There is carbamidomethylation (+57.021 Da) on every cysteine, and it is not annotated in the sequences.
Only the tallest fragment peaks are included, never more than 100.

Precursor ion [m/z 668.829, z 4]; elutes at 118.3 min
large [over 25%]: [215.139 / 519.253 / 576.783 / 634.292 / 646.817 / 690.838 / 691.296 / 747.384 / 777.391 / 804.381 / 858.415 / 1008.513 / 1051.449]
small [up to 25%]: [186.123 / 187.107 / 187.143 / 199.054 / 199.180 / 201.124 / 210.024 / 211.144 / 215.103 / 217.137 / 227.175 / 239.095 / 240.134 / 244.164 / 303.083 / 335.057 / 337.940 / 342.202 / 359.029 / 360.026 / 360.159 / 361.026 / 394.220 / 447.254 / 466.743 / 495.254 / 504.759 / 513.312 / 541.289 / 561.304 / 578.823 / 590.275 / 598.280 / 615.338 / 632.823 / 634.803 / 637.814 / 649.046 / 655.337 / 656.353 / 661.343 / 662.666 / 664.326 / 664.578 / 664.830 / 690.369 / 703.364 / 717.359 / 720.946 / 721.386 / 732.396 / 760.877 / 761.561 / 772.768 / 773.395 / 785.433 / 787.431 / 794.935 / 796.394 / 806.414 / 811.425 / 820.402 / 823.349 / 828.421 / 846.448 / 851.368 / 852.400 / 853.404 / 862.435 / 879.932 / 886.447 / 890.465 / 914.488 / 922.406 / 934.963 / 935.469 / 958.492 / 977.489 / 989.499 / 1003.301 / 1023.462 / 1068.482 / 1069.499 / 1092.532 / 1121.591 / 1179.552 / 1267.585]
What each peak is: 519.253 = y4, 691.296 = y6, 804.381 = y7, 466.743 = y8 2+, 989.499 = y9, 495.254 = y9 2+, 576.783 = y10 2+, 1267.585 = y11, 634.292 = y11 2+, 690.838 = y12 2+, 747.384 = y13 2+, 811.425 = y14 2+, 541.289 = y14 3+, 858.415 = y22 3+, 215.103 = b2, 851.368 = b7, 922.406 = b8, 1051.449 = b9, 1179.552 = b10, 590.275 = b10 2+, 646.817 = b11 2+, 703.364 = b12 2+, 760.877 = b13 2+, 934.963 = b16 2+, 661.343 = b17 3+, 637.814 = b11-H2O 2+, 187.107 = a2, 664.326 = parent-H2O 4+, 664.578 = parent-NH3 4+, 186.123 = int(GK), 199.180 = int(LI-CO), 227.175 = int(LI), 342.202 = int(LID), 664.830 = parent-NH3 4+ isotope, 935.469 = b16 2+ isotope
Best hit: VDEMRGYAEKLIDYGKLGDTNER (prob. 99%)
Theoretical neutral mass: 2671.2912 Da
Matched intensity: 51%
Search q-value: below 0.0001
Protein's organism: Homo sapiens

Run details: The study covers Homo sapiens and Mus musculus. The peptides come from proteins digested with trypsin. Data were collected on Q Exactive.